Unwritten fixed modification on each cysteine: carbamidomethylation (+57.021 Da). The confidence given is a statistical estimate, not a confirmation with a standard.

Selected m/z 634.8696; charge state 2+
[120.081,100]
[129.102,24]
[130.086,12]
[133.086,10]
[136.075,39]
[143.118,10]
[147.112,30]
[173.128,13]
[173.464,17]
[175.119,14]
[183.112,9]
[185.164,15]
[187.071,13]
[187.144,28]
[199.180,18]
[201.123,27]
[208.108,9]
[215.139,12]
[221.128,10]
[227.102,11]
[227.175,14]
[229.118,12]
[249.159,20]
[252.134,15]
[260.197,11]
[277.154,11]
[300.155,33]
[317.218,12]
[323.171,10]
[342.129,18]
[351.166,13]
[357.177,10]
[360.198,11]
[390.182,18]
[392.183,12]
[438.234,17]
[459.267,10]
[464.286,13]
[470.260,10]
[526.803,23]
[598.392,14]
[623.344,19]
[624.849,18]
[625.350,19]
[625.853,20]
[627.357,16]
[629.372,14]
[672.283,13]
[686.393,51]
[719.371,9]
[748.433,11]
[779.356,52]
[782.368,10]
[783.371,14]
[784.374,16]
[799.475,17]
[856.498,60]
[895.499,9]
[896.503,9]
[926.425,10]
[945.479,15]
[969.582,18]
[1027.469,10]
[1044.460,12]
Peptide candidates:
1. GEILGLGGLVGAGR [99%]
Modifications: none
Calculated mass: 1267.7248 Da
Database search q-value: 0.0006
Observed mass: 1267.725 Da
Order not fixed by the main ion series: G1-E2, G8-L9, G11-G13
Peak labels:
| m/z | ion |
|---|---|
| 175.119 | y1 |
| 360.198 | y4 |
| 459.267 | y5 |
| 629.372 | y7 |
| 686.393 | y8 |
| 799.475 | y9 |
| 856.498 | y10 |
| 969.582 | y11 |
| 187.071 | b2 |
| 300.155 | b3 |
| 470.260 | b5 |

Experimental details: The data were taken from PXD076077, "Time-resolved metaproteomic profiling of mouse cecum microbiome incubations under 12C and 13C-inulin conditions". The protease here was trypsin. Setup: Orbitrap Fusion, HCD.